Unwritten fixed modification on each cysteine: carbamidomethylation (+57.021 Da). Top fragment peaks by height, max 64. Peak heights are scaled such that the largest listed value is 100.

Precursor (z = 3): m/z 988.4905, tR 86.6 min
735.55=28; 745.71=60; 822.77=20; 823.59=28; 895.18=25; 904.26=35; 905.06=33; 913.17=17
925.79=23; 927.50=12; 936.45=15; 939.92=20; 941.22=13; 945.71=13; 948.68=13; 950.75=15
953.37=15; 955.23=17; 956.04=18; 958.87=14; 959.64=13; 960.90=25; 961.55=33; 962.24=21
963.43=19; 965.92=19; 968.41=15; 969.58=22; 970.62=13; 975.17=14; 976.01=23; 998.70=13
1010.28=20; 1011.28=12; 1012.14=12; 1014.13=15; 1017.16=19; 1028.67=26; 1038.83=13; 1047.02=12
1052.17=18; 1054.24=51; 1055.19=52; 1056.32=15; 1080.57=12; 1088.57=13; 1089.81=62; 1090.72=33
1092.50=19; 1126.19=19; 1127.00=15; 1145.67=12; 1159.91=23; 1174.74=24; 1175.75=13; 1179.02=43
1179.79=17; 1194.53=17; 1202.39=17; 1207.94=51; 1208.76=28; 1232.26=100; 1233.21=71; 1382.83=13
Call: SINSVDGLASVLYPGCDTLDKVFMYAK 90%
Modified residues: only the fixed ones; Precursor error: +1.4 ppm; Species: Mus musculus; Observed mass: 2962.450 Da; Order not fixed by the main ion series: S1-V5, G7-L8, S10-V11, Y13-K27
Assigned peaks:
y15^2+	904.26
y16^2+	960.90
y18^2+	1054.24
y19^2+	1089.81
y21^2+	1174.74
y22^2+	1232.26

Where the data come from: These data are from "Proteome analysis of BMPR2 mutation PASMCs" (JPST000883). Sample source (organism): Mus musculus. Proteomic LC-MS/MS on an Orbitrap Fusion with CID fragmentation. Sample details: material: pulmonary artery smooth muscle cells; treatment: hypoxia. The protease here was trypsin. What were the spectra measured on? Orbitrap Fusion ETD. Fragment m/z values are accurate only to about 0.5.